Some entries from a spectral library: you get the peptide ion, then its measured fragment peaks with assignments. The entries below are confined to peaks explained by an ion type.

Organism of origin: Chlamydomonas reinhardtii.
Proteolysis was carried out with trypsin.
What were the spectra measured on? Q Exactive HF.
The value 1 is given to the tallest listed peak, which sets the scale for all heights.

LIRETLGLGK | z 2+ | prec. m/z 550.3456
```text
129.103 : 0.070 (y1-H2O)
130.087 : 0.033 (y1-NH3)
147.113 : 0.061 (y1)
186.123 : 0.030 (y2-H2O)
199.181 : 0.023 (a2)
204.135 : 0.156 (y2)
215.140 : 0.014 (int TL)
284.198 : 0.028 (int LGL)
317.221 : 0.028 (y3)
357.214 : 0.022 (y4-NH3)
374.241 : 0.074 (y4)
541.345 : 0.131 (parent-H2O++)
613.365 : 0.039 (b5)
783.473 : 0.981 (b7)
856.489 : 0.121 (y8-NH3)
868.566 : 0.736 (a8)
873.512 : 0.062 (y8)
896.557 : 1.000 (b8)
925.582 : 0.144 (a9)
953.580 : 0.707 (b9)
```
Est. probability: 99%

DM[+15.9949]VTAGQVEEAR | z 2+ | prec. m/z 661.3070
```text
101.072 : 0.010 (immonium Q)
158.092 : 0.024 (y1-NH3)
175.119 : 0.102 (y1)
263.069 : 0.151 (b2)
329.183 : 0.015 (int VTAG)
362.141 : 0.022 (b3)
375.200 : 0.021 (y3)
504.241 : 0.036 (y4)
788.392 : 0.442 (y7)
842.395 : 0.264 (y8-NH3)
859.424 : 0.497 (y8)
960.475 : 1.000 (y9)
1059.547 : 0.489 (y10)
```
Est. probability: 99%

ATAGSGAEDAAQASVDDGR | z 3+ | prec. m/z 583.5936
```text
101.072 : 0.018 (immonium Q)
145.097 : 0.024 (a2)
155.082 : 0.032 (b2-H2O)
158.093 : 0.018 (y1-NH3)
173.093 : 0.041 (b2)
175.120 : 0.090 (y1)
202.082 : 0.035 (int GSG)
226.120 : 0.032 (b3-H2O)
232.141 : 0.193 (y2)
258.109 : 0.018 (int GAE)
347.168 : 0.193 (y3)
370.172 : 0.029 (b5-H2O)
415.194 : 0.065 (y8-H2O++)
427.195 : 0.017 (b6-H2O)
462.194 : 0.252 (y4)
498.228 : 0.057 (b7-H2O)
561.266 : 0.276 (y5)
631.270 : 0.070 (y6-NH3)
645.287 : 0.032 (b8)
648.295 : 0.966 (y6)
681.304 : 0.044 (y14++)
701.319 : 0.092 (y7-H2O)
719.333 : 1.000 (y7)
742.302 : 0.096 (b9-H2O)
760.312 : 0.317 (b9)
813.341 : 0.202 (b10-H2O)
830.363 : 0.479 (y8-NH3)
847.390 : 0.344 (y8)
900.425 : 0.111 (y9-H2O)
989.478 : 0.053 (y10)
1104.505 : 0.108 (y11)
```
Est. probability: 99%

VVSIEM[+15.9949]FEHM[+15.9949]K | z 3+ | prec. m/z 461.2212
```text
110.072 : 0.016 (immonium H)
120.081 : 0.019 (immonium F)
129.102 : 0.023 (y1-H2O)
130.087 : 0.012 (y1-NH3)
147.113 : 0.021 (y1)
171.149 : 0.340 (a2)
199.144 : 0.084 (b2)
230.150 : 0.030 (y2-CH4SO)
294.148 : 0.116 (y2)
330.166 : 0.067 (int SIE)
354.162 : 0.017 (y5++)
367.209 : 0.137 (y3-CH4SO)
395.679 : 0.037 (y6-CH4SO++)
406.140 : 0.022 (int EM[+15.9949]F-H2O)
414.180 : 0.041 (y3-NH3)
424.151 : 0.033 (int EM[+15.9949]F)
427.683 : 0.038 (y6++)
431.207 : 0.221 (y3)
483.196 : 0.132 (y7-H2O++)
492.200 : 0.062 (y7++)
560.254 : 0.156 (y4)
592.260 : 0.037 (y9++)
643.322 : 0.242 (y5-CH4SO)
707.316 : 0.290 (y5)
790.354 : 0.455 (y6-CH4SO)
919.396 : 1.000 (y7-CH4SO)
983.396 : 0.349 (y7)
```
Est. probability: 99%